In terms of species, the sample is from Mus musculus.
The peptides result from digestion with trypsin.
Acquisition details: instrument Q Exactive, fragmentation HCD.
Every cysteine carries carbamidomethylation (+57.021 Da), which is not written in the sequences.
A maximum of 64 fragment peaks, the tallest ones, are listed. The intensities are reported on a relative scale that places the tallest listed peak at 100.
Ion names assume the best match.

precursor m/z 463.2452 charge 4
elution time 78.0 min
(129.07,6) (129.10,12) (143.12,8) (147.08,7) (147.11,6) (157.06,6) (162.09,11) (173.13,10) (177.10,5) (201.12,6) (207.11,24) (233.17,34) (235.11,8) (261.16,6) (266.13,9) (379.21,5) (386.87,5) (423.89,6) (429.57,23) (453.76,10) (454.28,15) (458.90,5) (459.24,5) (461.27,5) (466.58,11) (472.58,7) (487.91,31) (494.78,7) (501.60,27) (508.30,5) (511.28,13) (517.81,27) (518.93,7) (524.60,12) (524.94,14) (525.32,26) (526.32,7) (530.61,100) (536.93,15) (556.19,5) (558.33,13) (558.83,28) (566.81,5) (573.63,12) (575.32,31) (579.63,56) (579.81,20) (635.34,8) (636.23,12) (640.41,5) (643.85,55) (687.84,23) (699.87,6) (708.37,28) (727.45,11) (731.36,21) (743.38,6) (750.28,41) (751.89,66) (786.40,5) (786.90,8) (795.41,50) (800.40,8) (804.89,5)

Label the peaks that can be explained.
y1-H2O 129.10 | y1 147.11 | internal-FS-CO 207.11 | a2 233.17 | internal-FS 235.11 | b2 261.16 | y10^3+ 429.57 | y7^2+ 461.27 | y11^3+ 472.58 | y12^3+ 501.60 | y8^2+ 517.81 | y13^3+ 530.61 | y9-NH3^2+ 566.81 | y9^2+ 575.32 | y14^3+ 579.63 | y10-NH3^2+ 635.34 | y10^2+ 643.85 | y11^2+ 708.37 | y12^2+ 751.89 | y13-H2O^2+ 786.40 | y13-NH3^2+ 786.90 | y13^2+ 795.41

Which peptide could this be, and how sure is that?
#1 IFSSEHDIFRESVRK	0.99

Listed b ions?
b2.

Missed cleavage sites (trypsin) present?
Missed cleavages: 2; C-terminal to R10 and R14.